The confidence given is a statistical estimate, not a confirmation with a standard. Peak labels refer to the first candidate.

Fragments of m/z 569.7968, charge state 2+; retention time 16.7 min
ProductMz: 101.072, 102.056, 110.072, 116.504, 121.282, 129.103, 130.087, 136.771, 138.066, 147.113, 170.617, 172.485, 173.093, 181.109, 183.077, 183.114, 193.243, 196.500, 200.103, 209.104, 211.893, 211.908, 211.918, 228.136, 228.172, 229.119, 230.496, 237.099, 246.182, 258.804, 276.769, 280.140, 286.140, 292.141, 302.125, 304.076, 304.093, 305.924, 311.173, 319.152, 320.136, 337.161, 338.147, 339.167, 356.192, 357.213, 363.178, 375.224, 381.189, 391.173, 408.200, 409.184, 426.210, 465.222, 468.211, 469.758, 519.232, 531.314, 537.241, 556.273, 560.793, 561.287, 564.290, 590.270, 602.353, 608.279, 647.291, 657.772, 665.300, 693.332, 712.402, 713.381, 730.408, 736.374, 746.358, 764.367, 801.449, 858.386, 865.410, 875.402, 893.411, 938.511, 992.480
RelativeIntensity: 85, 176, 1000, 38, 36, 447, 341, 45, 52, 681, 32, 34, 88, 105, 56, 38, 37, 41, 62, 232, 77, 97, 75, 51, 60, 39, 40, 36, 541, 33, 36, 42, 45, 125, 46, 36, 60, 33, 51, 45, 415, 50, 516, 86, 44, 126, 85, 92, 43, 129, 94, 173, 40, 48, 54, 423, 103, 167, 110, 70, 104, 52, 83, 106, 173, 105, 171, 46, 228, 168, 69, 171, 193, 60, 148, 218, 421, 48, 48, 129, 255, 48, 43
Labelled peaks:
101.07: Q immonium
102.06: a1
110.07: H immonium
129.10: y1-H2O
130.09: y1-NH3
147.11: y1
173.09: a2
181.11: AH-CO internal
183.08: b2-H2O
200.10: AQ internal
209.10: AH internal
228.14: AGV internal
228.17: y2-H2O
229.12: VQ(deam) internal
246.18: y2
280.14: AHA internal
286.14: GVQ(deam) internal
320.14: b3-H2O
337.16: HAQ internal
338.15: b3
356.19: QAGV internal
357.21: y3-H2O
375.22: y3
381.19: a4
391.17: b4-H2O
408.20: AHAQ internal
409.18: b4
469.76: y9²⁺
519.23: b5-H2O
531.31: y5
537.24: b5
560.79: precursor-H2O²⁺
561.29: precursor-NH3²⁺
590.27: b6-H2O
602.35: y6
608.28: b6
647.29: b7-H2O
665.30: b7
713.38: y7-NH3
730.41: y7
736.37: a8
746.36: b8-H2O
764.37: b8
801.45: y8
875.40: b9-H2O
893.41: b9
938.51: y9
992.48: b10
Proposed peptides:
#1 EAHAQAGVQ(deam)VK | almost certain
Modified residues: deamidation on Q9
Calculated mass: 1137.5778 Da
Mass error: +1.1 ppm
Cleavages seen: 9 of 10
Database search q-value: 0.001
Protein: Histone deacetylase 4 (HDAC4, P56524)
Taxon: Homo sapiens
Stretches of unproven order: E1-A2

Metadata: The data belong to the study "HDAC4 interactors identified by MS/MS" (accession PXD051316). The sample originates from Homo sapiens. The study investigates how HDAC4 forms a complex with HDAC1/HDAC2 to deacetylate H2BK120 and support homologous recombination DNA repair, and how HDAC4 degradation contributes to senescence. For interactor discovery, GFP-tagged HDAC4 was pulled down from leiomyosarcoma cell lysates with GFP-Trap beads (V5-Trap beads as control) and the co-purified proteins were identified by LC-MS/MS. Conditions of this sample: strain: SK-LMS-1; material: cell lysate; genotype: HDAC4-GFP expression; treatment: HDAC4-GFP pull-down (GFP-Trap beads); extract: immunoprecipitate, in-gel trypsin digest; method: nano LC-MS/MS, Top20 data-dependent acquisition. The protease used was trypsin. Fragmentation was carried out by HCD.